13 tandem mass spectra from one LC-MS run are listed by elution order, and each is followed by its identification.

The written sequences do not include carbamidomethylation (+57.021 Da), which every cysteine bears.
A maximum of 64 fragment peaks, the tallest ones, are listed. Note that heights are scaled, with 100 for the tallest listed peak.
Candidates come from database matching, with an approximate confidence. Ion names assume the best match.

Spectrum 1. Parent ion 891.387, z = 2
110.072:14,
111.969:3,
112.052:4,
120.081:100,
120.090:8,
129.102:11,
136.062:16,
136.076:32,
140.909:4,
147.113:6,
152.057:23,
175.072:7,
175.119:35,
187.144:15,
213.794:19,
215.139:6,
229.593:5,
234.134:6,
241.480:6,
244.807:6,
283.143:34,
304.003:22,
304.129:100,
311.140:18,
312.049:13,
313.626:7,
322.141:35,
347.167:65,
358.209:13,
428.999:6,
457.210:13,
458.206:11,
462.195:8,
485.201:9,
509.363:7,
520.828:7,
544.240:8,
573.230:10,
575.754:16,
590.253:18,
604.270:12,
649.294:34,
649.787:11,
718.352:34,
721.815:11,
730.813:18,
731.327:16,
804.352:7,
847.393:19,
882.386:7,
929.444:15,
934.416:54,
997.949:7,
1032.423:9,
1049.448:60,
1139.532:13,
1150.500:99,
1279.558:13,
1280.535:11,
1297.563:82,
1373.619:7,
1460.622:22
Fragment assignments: 304.129 = b3-H2O; 120.081 = imm F; 1150.500 = y10; 1297.563 = y11; 347.167 = y3; 1049.448 = y9; 934.416 = y8; 322.141 = b3; 175.119 = y1; 649.294 = y11 2+; 718.352 = y6; 283.143 = int FY-CO; 136.076 = imm Y; 1460.622 = y12; 847.393 = y7; 730.813 = y12 2+; 311.140 = int FY; 590.253 = y5; 575.754 = y10 2+; 1279.558 = y11-H2O; 457.210 = a4; 1280.535 = y11-NH3; 458.206 = int FYF; 721.815 = y12-H2O 2+; 573.230 = y5-NH3; 485.201 = b4; 1032.423 = y9-NH3; 462.195 = y4; 804.352 = y13 2+; 175.072 = b2; 882.386 = prec-H2O 2+
Peptide candidates:
- SSFYFTDSEKQDGDR - 0.99

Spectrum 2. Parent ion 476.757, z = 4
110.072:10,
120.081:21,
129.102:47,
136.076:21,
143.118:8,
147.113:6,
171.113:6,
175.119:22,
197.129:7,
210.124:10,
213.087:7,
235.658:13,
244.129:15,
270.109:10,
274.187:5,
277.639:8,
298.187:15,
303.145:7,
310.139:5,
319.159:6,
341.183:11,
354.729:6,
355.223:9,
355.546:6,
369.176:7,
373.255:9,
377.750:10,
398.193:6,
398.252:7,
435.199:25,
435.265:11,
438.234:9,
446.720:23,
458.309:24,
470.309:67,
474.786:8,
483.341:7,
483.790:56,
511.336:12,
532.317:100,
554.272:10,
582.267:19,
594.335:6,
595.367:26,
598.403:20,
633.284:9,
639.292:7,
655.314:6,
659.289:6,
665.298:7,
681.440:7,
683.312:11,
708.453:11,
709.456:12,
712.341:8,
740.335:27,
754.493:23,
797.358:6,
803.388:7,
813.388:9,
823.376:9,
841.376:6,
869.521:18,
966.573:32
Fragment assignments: 532.317 = y10 2+; 470.309 = y4; 483.790 = y9 2+; 966.573 = y9; 740.335 = b6; 435.199 = b3; 754.493 = y7; 175.119 = y1; 120.081 = imm F; 136.076 = imm Y; 598.403 = y5; 582.267 = b4; 869.521 = y8; 235.658 = y4 2+; 683.312 = b5; 435.265 = y8 2+; 554.272 = a4; 270.109 = int PDG; 377.750 = y7 2+; 823.376 = b7-H2O; 373.255 = y3; 813.388 = a7; 474.786 = y9-H2O 2+; 712.341 = a6; 303.145 = b2-NH3; 213.087 = int PD; 665.298 = b5-H2O; 369.176 = int PDGV; 197.129 = int PV; 841.376 = b7; 310.139 = int PPD; 274.187 = y2
Peptide candidates:
- YRDFTGTPPDGVKPVVR - 0.99
Probably mixed in: SGVLHGLLR, 2+, precursor 476.29. Ions: 244.129 = b3; 458.309 = y4; 595.367 = y5; 708.453 = y6

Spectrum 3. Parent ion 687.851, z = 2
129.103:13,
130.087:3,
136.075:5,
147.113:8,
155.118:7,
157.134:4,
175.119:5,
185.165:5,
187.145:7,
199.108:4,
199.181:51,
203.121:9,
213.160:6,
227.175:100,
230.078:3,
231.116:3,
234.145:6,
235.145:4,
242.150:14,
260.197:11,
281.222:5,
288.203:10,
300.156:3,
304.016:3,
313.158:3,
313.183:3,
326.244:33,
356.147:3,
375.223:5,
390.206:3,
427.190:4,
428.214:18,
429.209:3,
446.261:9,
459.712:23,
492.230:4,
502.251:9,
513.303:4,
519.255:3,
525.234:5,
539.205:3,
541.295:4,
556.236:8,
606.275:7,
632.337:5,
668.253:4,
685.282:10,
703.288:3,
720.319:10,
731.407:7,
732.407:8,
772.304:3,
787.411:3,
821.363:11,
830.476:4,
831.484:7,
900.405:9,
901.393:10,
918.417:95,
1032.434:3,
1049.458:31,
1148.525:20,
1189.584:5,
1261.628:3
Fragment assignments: 227.175 = b2; 918.417 = y8; 199.181 = a2; 326.244 = b3; 1049.458 = y9; 459.712 = y8 2+; 1148.525 = y10; 129.103 = y1-H2O; 821.363 = y7; 901.393 = y8-NH3; 720.319 = y6; 685.282 = int PTNNEE; 900.405 = y8-H2O; 203.121 = int VM-CO; 147.113 = y1; 556.236 = int PTNNE; 606.275 = y5; 234.145 = y2; 213.160 = int LV; 525.234 = y9 2+; 185.165 = int LV-CO; 199.108 = int PT; 492.230 = y4; 231.116 = int VM; 1032.434 = y9-NH3; 130.087 = y1-NH3; 703.288 = y6-NH3
Peptide candidates:
- ILVMPTNNEESK - 0.99

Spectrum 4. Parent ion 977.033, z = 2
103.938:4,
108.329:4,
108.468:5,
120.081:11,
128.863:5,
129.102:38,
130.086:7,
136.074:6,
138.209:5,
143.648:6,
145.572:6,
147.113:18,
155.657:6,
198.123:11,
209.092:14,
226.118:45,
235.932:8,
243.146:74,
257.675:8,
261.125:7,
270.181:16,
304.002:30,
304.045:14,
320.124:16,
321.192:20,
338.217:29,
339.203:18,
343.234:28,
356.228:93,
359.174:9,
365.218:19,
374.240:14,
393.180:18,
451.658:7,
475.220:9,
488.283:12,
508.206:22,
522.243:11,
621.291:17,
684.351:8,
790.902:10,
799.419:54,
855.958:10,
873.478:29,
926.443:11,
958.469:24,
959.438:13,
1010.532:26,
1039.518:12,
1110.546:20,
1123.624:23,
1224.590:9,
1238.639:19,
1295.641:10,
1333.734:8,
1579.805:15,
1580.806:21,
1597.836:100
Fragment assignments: 1597.836 = y15; 356.228 = b3; 243.146 = b2; 799.419 = y15 2+; 226.118 = b2-NH3; 129.102 = y1-H2O; 338.217 = b3-H2O; 873.478 = y9; 1010.532 = y10; 1123.624 = y11; 1580.806 = y15-NH3; 1238.639 = y12; 339.203 = b3-NH3; 147.113 = y1; 1579.805 = b14; 374.240 = y4; 488.283 = y5; 855.958 = y16 2+; 790.902 = y15-NH3 2+; 475.220 = int PYVD; 261.125 = int PY; 130.086 = y1-NH3; 136.074 = imm Y
Peptide candidates:
- NKIPYVDLHSNIANAGVK - 0.99

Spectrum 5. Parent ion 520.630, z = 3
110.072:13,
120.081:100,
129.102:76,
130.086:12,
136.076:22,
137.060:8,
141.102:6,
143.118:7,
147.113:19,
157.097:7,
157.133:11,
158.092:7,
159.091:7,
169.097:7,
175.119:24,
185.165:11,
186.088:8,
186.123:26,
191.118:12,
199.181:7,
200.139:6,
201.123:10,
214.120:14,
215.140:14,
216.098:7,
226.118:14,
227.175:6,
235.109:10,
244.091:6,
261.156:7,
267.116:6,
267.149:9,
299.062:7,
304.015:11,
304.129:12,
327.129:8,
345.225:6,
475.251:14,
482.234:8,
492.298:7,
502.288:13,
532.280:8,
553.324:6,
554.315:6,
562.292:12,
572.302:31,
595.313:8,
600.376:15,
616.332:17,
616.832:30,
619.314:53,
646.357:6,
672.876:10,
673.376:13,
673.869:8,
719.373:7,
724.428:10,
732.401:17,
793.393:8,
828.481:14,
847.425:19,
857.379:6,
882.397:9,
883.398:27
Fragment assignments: 619.314 = y6; 175.119 = y1; 847.425 = y8; 732.401 = y7; 600.376 = b6; 828.481 = b8; 562.292 = y5; 158.092 = y1-NH3; 200.139 = b2
Peptide candidates:
- AKITSVIDIGSNSVR - 0.99

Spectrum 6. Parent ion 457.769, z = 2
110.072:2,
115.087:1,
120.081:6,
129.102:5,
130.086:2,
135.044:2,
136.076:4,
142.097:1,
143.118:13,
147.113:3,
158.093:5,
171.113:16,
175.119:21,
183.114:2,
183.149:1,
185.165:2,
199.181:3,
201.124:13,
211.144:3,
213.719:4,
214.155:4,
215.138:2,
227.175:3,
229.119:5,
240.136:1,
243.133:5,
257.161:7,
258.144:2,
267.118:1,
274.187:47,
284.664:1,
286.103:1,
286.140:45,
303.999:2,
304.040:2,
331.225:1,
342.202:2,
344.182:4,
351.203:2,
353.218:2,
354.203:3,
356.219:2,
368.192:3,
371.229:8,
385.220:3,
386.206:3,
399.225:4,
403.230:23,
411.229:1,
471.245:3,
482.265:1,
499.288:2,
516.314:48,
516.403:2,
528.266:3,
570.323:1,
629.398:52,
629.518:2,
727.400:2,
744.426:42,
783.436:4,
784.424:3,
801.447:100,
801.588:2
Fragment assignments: 801.447 = y7; 629.398 = y5; 516.314 = y4; 274.187 = y2; 286.140 = b3; 744.426 = y6; 403.230 = y3; 175.119 = y1; 171.113 = b2; 201.124 = int DL-CO; 143.118 = a2; 371.229 = a4; 257.161 = y2-NH3; 158.093 = y1-NH3; 243.133 = int LE; 229.119 = int DL; 783.436 = y7-H2O; 399.225 = b4; 784.424 = y7-NH3; 385.220 = y3-H2O; 227.175 = int LL; 199.181 = int LL-CO; 386.206 = y3-NH3; 471.245 = int DLLE; 342.202 = int DLL; 499.288 = y4-NH3; 215.138 = int LE-CO; 727.400 = y6-NH3; 356.219 = int LLE; 258.144 = a3
Peptide candidates:
- LGDLLEVR - 0.99

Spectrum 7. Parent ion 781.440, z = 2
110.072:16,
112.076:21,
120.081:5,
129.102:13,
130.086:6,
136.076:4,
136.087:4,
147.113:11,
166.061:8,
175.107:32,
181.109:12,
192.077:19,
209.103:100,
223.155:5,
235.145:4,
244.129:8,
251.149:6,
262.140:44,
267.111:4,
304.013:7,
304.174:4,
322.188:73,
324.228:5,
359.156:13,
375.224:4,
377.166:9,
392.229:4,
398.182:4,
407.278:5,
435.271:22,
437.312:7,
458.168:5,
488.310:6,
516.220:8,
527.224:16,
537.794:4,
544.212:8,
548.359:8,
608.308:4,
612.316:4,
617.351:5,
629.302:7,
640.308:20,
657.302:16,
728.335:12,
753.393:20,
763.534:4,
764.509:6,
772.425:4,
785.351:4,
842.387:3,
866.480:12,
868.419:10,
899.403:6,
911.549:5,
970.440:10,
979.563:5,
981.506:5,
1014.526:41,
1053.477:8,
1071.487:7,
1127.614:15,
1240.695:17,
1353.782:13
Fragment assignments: 209.103 = b2; 322.188 = b3; 262.140 = y2; 1014.526 = y8; 435.271 = b4; 640.308 = int PYHEI; 753.393 = int PYHEIL; 1240.695 = y10; 527.224 = int PYHE; 110.072 = imm H; 1127.614 = y9; 129.102 = y1-H2O; 1353.782 = y11; 181.109 = a2; 147.113 = y1; 548.359 = b5; 244.129 = y2-H2O; 437.312 = int IILP; 130.086 = y1-NH3; 251.149 = int HI; 488.310 = y4; 407.278 = a4; 324.228 = int ILP; 223.155 = int HI-CO; 617.351 = y5; 304.174 = b3-H2O; 267.111 = int HE; 398.182 = int PYH; 537.794 = b9 2+; 375.224 = y3; 136.076 = imm Y
Peptide candidates:
- AHIILPYHEILDK - 0.99

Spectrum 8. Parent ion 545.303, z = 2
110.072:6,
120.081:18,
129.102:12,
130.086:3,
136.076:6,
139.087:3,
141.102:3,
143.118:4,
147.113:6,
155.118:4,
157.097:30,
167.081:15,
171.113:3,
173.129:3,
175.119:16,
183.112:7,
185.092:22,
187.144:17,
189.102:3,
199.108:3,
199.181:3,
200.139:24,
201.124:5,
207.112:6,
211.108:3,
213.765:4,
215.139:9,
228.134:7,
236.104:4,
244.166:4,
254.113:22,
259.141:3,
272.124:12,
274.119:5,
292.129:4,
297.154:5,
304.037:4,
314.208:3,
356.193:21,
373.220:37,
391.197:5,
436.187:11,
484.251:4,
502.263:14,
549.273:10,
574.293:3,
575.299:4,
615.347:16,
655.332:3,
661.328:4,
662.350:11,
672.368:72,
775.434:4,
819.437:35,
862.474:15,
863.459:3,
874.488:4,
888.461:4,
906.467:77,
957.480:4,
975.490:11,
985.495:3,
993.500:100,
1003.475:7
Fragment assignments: 200.139 = a2; 862.474 = y7; 129.102 = y1-H2O; 662.350 = y5; 436.187 = y3; 549.273 = y4; 228.134 = b2; 147.113 = y1; 297.154 = b3-H2O; 775.434 = y6; 211.108 = b2-NH3; 130.086 = y1-NH3
Peptide candidates:
- NLSIILCEK - 0.90

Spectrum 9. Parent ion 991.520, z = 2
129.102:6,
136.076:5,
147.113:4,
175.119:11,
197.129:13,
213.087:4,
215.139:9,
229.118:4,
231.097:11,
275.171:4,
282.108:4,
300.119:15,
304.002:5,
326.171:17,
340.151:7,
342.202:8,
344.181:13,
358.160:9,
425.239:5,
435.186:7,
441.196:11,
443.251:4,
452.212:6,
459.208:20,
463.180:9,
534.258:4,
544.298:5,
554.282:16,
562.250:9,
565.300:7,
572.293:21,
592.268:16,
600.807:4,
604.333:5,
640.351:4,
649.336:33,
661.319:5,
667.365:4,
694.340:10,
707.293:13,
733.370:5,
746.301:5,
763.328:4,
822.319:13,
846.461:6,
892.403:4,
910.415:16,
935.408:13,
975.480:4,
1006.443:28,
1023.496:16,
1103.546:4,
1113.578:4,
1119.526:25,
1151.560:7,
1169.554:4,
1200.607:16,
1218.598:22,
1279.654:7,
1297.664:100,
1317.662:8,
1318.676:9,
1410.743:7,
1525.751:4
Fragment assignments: 1297.664 = y11; 649.336 = y11 2+; 572.293 = b5; 459.208 = int TELD; 326.171 = b3-H2O; 1200.607 = y10; 554.282 = b5-H2O; 197.129 = b2-H2O; 344.181 = b3; 231.097 = int TE; 694.340 = int PPQELE; 358.160 = int ELD; 215.139 = b2; 342.202 = int LDL; 340.151 = int ELD-H2O; 1279.654 = y11-H2O; 565.300 = int PPQEL; 1410.743 = y12; 129.102 = y1-H2O; 846.461 = y7; 452.212 = int PPQE; 604.333 = y5; 544.298 = a5; 733.370 = y6; 229.118 = int LD; 147.113 = y1; 275.171 = y2; 1525.751 = y13; 667.365 = b6-H2O; 600.807 = y10 2+; 213.087 = int TE-H2O; 1103.546 = y9
Peptide candidates:
- ITELDLPPQELESEIQK - 0.99
Probably mixed in: NSPSDYVVLAIDDSNTDR, 2+, precursor 990.96. Ions: 175.119 = y1; 592.268 = y5; 707.293 = y6; 763.328 = b7; 822.319 = y7; 935.408 = y8; 975.480 = b9; 1006.443 = y9; 1119.526 = y10; 1218.598 = y11; 1317.662 = y12

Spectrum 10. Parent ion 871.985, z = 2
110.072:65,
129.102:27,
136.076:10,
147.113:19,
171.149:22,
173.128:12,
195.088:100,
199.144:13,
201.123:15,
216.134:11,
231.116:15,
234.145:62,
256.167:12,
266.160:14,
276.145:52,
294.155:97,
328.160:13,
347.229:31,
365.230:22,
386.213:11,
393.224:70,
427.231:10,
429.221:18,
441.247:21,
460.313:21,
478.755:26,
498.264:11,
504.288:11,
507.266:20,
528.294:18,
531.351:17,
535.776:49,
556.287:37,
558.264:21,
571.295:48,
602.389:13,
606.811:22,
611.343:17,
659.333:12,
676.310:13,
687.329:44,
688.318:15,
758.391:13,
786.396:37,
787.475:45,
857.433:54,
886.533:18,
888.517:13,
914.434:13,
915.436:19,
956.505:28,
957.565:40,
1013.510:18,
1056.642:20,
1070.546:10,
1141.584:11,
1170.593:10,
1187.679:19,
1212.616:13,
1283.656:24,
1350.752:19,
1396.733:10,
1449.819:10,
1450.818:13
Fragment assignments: 195.088 = b2; 294.155 = b3; 393.224 = b4; 110.072 = imm H; 234.145 = y2; 857.433 = b8; 276.145 = b3-H2O; 535.776 = b11 2+; 571.295 = b12 2+; 687.329 = b6; 957.565 = y11; 786.396 = b7; 556.287 = b5; 347.229 = y3; 956.505 = b9; 129.102 = y1-H2O; 478.755 = b9 2+; 1283.656 = b14; 171.149 = int VV-CO; 606.811 = b13 2+; 365.230 = a4; 460.313 = y4; 507.266 = b10 2+; 1056.642 = y12; 1187.679 = y13; 147.113 = y1; 1350.752 = y14; 528.294 = a5; 886.533 = y10; 531.351 = y5; 231.116 = int MV; 201.123 = int IS; 266.160 = a3; 1450.818 = y15 isotope; 1212.616 = b13; 199.144 = int VV; 602.389 = y6; 256.167 = int GVV; 173.128 = int IS-CO; 659.333 = a6; 498.264 = b10-H2O 2+; 1141.584 = b12; 216.134 = y2-H2O; 136.076 = imm Y; 1449.819 = y15; 1070.546 = b11; 1396.733 = b15
Peptide candidates:
- HGVVYMVAVGGAAALISK - 0.99

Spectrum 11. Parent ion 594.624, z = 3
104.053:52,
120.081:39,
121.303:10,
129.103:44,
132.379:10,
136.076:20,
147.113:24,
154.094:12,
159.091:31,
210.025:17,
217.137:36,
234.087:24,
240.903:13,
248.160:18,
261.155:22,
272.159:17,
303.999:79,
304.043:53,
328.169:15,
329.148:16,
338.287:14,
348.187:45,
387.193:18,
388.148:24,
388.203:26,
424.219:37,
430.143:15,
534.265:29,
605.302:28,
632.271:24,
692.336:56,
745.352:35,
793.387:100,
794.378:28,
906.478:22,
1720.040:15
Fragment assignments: 793.387 = y7; 692.336 = y6; 104.053 = imm M; 348.187 = y3; 129.103 = y1-H2O; 745.352 = b7; 159.091 = imm W; 534.265 = y4; 605.302 = y5; 147.113 = y1; 632.271 = b6; 388.148 = int NDSA; 906.478 = y8; 261.155 = y2; 272.159 = int SAL; 430.143 = b4-H2O
Peptide candidates:
- MNDSALIMLTSAWSNK - 0.99

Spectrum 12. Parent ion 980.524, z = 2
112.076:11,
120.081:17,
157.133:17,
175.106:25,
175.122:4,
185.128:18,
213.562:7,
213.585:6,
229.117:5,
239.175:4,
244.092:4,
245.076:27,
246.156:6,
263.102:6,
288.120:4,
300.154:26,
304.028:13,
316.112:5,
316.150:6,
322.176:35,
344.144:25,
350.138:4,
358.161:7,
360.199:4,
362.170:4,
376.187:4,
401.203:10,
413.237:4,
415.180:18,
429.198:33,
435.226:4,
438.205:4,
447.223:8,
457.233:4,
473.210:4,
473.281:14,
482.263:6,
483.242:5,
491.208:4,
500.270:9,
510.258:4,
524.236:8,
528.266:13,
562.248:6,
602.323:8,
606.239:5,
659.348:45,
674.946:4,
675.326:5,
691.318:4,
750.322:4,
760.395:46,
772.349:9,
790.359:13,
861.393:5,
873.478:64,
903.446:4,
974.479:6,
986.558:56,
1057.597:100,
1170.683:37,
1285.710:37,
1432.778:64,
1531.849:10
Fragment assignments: 1057.597 = y10; 1432.778 = y13; 873.478 = y8; 986.558 = y9; 760.395 = y7; 659.348 = y6; 1285.710 = y12; 1170.683 = y11; 429.198 = b4; 245.076 = int DE; 300.154 = b3; 344.144 = int DEV; 185.128 = b2; 120.081 = imm F; 157.133 = a2; 473.281 = y4; 790.359 = b7; 528.266 = b5; 401.203 = a4; 1531.849 = y14; 772.349 = b7-H2O; 500.270 = a5; 447.223 = int FDIA; 602.323 = y5; 358.161 = int IDE; 974.479 = b9; 246.156 = y2; 263.102 = int FD; 229.117 = int ID; 675.326 = b6; 903.446 = b8; 376.187 = int EVF; 413.237 = int DIAI; 362.170 = int VFD; 288.120 = int TGE; 360.199 = y3; 510.258 = b5-H2O
Peptide candidates:
- AIDEVFDIAIITGELNAR - 0.99

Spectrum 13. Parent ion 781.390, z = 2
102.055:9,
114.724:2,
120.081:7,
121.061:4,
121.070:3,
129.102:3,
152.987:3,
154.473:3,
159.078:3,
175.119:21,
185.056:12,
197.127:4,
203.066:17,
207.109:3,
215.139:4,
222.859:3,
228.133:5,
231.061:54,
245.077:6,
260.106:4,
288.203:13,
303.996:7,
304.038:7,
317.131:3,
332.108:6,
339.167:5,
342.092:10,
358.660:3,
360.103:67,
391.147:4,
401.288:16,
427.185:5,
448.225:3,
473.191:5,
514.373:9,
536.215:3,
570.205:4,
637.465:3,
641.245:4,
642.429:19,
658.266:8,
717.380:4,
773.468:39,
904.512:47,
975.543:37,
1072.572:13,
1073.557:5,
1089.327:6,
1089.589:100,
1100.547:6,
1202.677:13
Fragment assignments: 1089.589 = y9; 360.103 = b3; 231.061 = b2; 904.512 = y7; 773.468 = y6; 975.543 = y8; 175.119 = y1; 642.429 = y5; 203.066 = a2; 401.288 = y3; 1202.677 = y10; 1072.572 = y9-NH3; 288.203 = y2; 342.092 = b3-H2O; 514.373 = y4; 102.055 = imm E; 658.266 = b6; 332.108 = a3; 245.077 = int DE; 473.191 = b4; 228.133 = int IN; 641.245 = b6-NH3; 570.205 = b5-NH3; 260.106 = int MQ; 391.147 = int MMQ
Peptide candidates:
- DDEINAMMQILIR - 0.99

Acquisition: Sample organism: Helicobacter cinaedi CCUG 18818 = ATCC BAA-847. Sample details: strain: ATCC BAA-847. The sample was digested using trypsin. Recorded on Q Exactive HF.